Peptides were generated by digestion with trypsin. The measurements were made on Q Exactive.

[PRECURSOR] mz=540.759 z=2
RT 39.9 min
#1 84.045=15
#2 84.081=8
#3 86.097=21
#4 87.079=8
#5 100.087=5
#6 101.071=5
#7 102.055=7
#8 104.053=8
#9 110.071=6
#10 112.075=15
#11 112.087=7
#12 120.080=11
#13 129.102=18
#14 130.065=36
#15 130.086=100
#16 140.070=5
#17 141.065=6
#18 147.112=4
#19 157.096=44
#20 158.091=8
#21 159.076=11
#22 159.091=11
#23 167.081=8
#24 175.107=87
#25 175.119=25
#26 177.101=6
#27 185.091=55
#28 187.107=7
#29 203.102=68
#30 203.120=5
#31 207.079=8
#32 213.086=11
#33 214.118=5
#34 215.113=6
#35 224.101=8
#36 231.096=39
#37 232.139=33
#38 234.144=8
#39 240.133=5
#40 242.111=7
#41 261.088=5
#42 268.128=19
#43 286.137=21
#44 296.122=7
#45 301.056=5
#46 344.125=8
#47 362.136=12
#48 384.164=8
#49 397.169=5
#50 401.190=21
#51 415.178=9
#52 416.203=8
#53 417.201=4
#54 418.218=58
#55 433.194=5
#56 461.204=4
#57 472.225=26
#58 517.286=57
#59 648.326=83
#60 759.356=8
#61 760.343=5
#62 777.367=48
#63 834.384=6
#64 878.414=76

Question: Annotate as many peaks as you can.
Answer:
175.119: y1 +R
232.139: y2 +G
418.218: y3 +W
517.286: y4 +V
648.326: y5 +M
777.367: y6 +E
878.414: y7 +T
203.102: b2 +TT
433.194: b4 +TE
158.091: y1-NH3
215.113: y2-NH3
401.190: y3-NH3
759.356: y6-H2O
760.343: y6-NH3
185.091: b2-H2O
286.137: b3-H2O
415.178: b4-H2O
175.107: a2
213.086: int. TE-H2O
231.096: int. TE
261.088: int. EM
344.125: int. TEM-H2O
362.136: int. TEM
461.204: int. TEMV
84.045: imm(E-H2O)
102.055: imm(E)
104.053: imm(M)
112.087: imm(R-NH3)
159.091: imm(W)

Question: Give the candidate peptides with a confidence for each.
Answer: TTTEMVWGR - 99%

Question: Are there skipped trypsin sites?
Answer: No site was missed.

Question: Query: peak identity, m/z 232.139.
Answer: The ion y2 gives the peak at m/z 232.139; it corresponds to the last 2 residues (GR), charge 1+.

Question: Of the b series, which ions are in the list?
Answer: b2 and b4.

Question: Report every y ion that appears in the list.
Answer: y1, y2, y3, y4, y5, y6 and y7.